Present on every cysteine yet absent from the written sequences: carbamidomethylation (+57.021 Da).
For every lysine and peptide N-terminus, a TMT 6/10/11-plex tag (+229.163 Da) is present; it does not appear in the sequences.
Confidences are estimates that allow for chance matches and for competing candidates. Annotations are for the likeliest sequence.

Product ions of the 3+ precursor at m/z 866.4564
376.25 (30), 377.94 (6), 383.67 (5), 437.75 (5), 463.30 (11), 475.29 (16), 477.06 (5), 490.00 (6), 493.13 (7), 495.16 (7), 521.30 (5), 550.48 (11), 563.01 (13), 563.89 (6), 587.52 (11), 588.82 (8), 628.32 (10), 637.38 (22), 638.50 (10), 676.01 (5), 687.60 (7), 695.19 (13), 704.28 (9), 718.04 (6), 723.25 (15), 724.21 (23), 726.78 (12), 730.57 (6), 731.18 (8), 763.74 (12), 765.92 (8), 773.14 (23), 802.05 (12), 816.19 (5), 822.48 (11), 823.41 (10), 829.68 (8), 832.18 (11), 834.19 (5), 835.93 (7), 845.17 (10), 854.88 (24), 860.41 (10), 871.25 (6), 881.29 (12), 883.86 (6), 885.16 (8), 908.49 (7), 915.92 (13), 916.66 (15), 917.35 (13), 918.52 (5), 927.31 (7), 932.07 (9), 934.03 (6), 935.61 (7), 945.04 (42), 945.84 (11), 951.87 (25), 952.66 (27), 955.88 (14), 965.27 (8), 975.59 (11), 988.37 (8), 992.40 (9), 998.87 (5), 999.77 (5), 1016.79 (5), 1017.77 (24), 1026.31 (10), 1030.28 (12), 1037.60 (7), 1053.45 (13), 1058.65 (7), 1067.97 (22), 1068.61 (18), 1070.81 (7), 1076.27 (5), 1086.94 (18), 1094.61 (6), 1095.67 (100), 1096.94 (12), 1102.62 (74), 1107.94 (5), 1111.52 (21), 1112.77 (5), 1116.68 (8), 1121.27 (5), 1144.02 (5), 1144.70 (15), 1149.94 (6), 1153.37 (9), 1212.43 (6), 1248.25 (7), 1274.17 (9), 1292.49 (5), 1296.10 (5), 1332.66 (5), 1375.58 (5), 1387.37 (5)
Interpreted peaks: y1 (376.25), y2 (463.30), y4 (695.19), b11++ (723.25), b12++ (773.14), parent-H2O+++ (860.41), b14++ (881.29), b15++ (916.66), b6 (917.35), b6 M+1 (918.52), b16++ (951.87), b17++ (1017.77), y8 (1053.45), b18++ (1067.97), b19-H2O++ (1102.62), b19++ or y19-H2O++ (1111.52)
Matches:
  QDSFPISLEQAVTDAAMTSK	strong, 90%
Mods: only the fixed ones; Theoretical neutral mass: 2596.3460 Da; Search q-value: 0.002; Taxon: Mus musculus; Observed mass: 2596.347 Da

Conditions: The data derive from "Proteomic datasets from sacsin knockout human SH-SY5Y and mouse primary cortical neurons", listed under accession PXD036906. Sampled organism(s): Mus musculus. Enzymatic digestion was performed using trypsin. These are CID spectra. Fragments were measured at unit resolution, so match them within 0.5 m/z.